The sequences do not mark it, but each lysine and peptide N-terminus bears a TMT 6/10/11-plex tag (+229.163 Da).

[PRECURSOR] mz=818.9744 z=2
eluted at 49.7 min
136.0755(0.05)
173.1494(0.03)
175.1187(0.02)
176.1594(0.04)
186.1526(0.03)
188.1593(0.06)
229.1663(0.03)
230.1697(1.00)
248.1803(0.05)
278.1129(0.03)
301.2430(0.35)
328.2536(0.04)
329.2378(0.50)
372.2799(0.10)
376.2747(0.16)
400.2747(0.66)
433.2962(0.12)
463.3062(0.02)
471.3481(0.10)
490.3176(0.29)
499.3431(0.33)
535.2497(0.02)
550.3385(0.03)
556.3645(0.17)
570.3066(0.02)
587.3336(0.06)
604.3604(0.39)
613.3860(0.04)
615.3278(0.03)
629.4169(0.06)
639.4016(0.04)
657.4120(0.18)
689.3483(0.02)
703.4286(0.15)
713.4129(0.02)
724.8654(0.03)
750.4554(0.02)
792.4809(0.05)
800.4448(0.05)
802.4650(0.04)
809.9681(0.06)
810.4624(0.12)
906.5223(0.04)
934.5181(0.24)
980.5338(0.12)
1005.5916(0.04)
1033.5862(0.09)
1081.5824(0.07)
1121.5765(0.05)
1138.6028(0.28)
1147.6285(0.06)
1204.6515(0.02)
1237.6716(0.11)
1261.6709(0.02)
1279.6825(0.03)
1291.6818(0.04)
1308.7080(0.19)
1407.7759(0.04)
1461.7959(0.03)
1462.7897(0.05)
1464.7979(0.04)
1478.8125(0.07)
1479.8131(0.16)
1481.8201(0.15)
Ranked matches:
1) VAVGTYNVNGGK (0.99)
Modified residues: only the fixed ones
Molecular formula: C67[13C]8H123N17[15N]2O21
Monoisotopic mass: 1635.9350 Da
Intensity explained: 84%
Backbone bonds with an ion: 10 of 11
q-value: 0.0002
From protein: phosphoinositide 5-phosphatase (Synj, Q5U0V7)
Residues: 540-551
Precursor neutral mass: 1635.934 Da
Order taken from the database: Y6-N7
Labelled peaks: Y immonium = 136.0755, intact tag = 230.1697, internal YN = 278.1129, a1 = 301.2430, b1 = 329.2378, a2 = 372.2799, y1 = 376.2747, b2 = 400.2747, y2 = 433.2962, a3 = 471.3481, y3 = 490.3176, b3 = 499.3431, b4 = 556.3645, y4-17 = 587.3336, y4 = 604.3604, a5 = 629.4169, b5-18 = 639.4016, b5 = 657.4120, y5 = 703.4286, y6-17 = 800.4448, b6-18 = 802.4650, precursor-18(2+) = 809.9681, precursor-17(2+) = 810.4624, a7 = 906.5223, b7 = 934.5181, y7 = 980.5338, a8 = 1005.5916, b8 = 1033.5862, y8 = 1081.5824, y9-17 = 1121.5765, y9 = 1138.6028, b9 = 1147.6285, b10 = 1204.6515, y10 = 1237.6716, b11 = 1261.6709, y11-17 = 1291.6818, y11 = 1308.7080

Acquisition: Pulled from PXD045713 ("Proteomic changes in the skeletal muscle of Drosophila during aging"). The sample originates from Drosophila melanogaster. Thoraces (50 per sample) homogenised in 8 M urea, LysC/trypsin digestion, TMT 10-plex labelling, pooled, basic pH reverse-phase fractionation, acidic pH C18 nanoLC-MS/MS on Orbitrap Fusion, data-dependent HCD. Experimental condition: run type: fraction series; strain: w1118; material: thorax (skeletal muscle), male; mixed conditions: age 1 week and 8 weeks; fraction: 1. Peptides were produced with trypsin as the protease. Spectra from Orbitrap Fusion, fragmentation method HCD.